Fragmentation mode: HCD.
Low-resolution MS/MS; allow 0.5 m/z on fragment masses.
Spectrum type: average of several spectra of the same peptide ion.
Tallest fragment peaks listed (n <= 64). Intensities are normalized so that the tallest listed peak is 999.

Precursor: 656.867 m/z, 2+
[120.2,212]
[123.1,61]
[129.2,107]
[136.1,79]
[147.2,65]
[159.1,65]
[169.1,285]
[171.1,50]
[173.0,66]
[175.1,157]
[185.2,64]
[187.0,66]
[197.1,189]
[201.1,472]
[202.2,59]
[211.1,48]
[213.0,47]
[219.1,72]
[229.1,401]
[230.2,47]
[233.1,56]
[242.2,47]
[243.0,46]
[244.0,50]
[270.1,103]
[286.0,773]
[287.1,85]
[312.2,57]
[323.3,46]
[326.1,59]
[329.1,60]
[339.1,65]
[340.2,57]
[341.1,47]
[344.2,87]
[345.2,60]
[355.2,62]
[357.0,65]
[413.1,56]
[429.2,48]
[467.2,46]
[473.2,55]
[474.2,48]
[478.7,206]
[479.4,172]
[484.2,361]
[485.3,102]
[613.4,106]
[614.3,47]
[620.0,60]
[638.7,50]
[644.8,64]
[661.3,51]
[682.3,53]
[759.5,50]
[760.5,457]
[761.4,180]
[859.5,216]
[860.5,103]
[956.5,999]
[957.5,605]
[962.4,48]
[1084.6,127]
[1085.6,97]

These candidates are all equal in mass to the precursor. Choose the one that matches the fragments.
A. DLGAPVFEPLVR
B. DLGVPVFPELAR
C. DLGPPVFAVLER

A fits best.

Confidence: confident, 99%
Peak identities: 956.5 [y8], 286.0 [b3], 957.5 [y8 13C], 201.1 [a2], 760.5 [y6], 229.1 [b2], 484.2 [y4], 859.5 [y7], 120.2 [imm. F], 478.7 [y8^2+], 761.4 [y6 13C], 175.1 [y1], 1084.6 [y10], 613.4 [y5], 860.5 [y7 13C], 485.3 [y4 13C], 1085.6 [y10 13C], 357.0 [b4], 339.1 [b4-H2O], 329.1 [a4], 682.3 [b7-H2O], 211.1 [b2-H2O], 614.3 [y5 13C], 467.2 [y4-NH3]